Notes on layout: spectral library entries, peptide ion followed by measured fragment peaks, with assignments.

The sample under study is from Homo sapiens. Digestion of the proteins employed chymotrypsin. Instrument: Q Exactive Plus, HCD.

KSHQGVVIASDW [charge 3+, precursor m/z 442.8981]
110.072,0.05 [immonium H]
120.081,0.16
129.102,0.15
130.065,0.09
132.081,0.03
132.102,0.06
136.075,0.04
141.066,0.03
146.060,0.10
157.134,0.04 [internal IA-CO]
159.091,0.39 [immonium W]
185.128,0.07 [internal IA]
185.164,0.07 [internal VI-CO]
187.087,0.03 [y(1)-H2O]
188.070,1.00
205.097,0.37 [y(1)]
213.160,0.05 [internal VI]
233.164,0.19
234.168,0.20
256.090,0.04
261.160,0.04
262.163,0.07
302.113,0.04 [y(2)-H2O]
305.176,0.08
319.173,0.13 [b(6)++]
320.123,0.09 [y(2)]
354.711,0.10
368.708,0.26 [b(7)++]
411.252,0.07
425.250,0.13 [b(8)++]
428.753,0.07
460.767,0.07 [b(9)++]
630.391,0.04
637.343,0.10 [b(6)]
708.393,0.03
719.384,0.04 [b(7)-NH3]
736.408,0.28 [b(7)]
807.442,0.05
849.491,0.06 [b(8)]
920.531,0.04 [b(9)]
Confidence: 0.99

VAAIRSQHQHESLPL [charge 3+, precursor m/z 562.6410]
110.072,0.41 [immonium H]
120.081,0.21
129.102,0.47
136.076,0.18
143.118,0.11 [a(2)]
156.076,0.08
165.055,0.08
166.062,0.11
171.113,0.16 [b(2)]
176.019,0.07
182.081,0.22
210.025,0.15
220.109,0.09
229.155,1.00 [y(2)]
237.135,0.21
351.050,0.18
388.694,0.08
409.698,0.08
410.199,0.08
431.907,0.09
432.239,0.34
496.274,0.09 [b(9)++]
507.936,0.37
529.583,0.12
550.610,0.08
550.809,0.12
556.621,0.10
564.805,0.12 [b(10)++]
629.326,0.32 [b(11)++]
639.328,0.12
663.837,0.59 [b(12)-H2O++]
672.842,0.51 [b(12)++]
706.386,0.14
715.387,0.18
720.378,0.35 [b(13)-H2O++]
725.360,0.21
729.384,0.24 [b(13)++]
776.384,0.23
962.484,0.18
991.539,0.14 [b(9)]
Confidence: 0.99

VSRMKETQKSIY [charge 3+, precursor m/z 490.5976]
102.055,0.07 [immonium E]
110.071,0.12
129.102,0.65
136.076,0.60 [immonium Y]
165.054,0.61
173.128,0.18 [internal SI-CO]
180.113,0.07
182.081,1.00 [y(1)]
200.139,0.07
201.123,0.07 [internal SI]
230.112,0.06 [internal TQ]
240.133,0.10
357.191,0.13 [b(6)-H2O++]
366.197,0.19 [b(6)++]
386.540,0.06
414.904,0.16
420.907,0.48
469.252,0.06
475.262,0.15
481.263,0.10
484.594,0.15 [prec-H2O+++]
503.276,0.14 [internal SRMK]
510.292,0.09 [y(4)]
523.297,0.12
544.798,0.34 [b(9)++]
565.829,0.06
570.302,0.31
573.992,0.09
579.308,0.14 [b(10)-H2O++]
581.324,0.07
588.313,0.35 [b(10)++]
595.323,0.12
602.345,0.16 [b(5)]
617.006,0.20
630.857,0.15
635.851,0.18 [b(11)-H2O++]
644.856,0.34 [b(11)++]
685.856,0.14 [y(11)++]
752.402,0.13
960.493,0.10 [b(8)]
Confidence: 0.99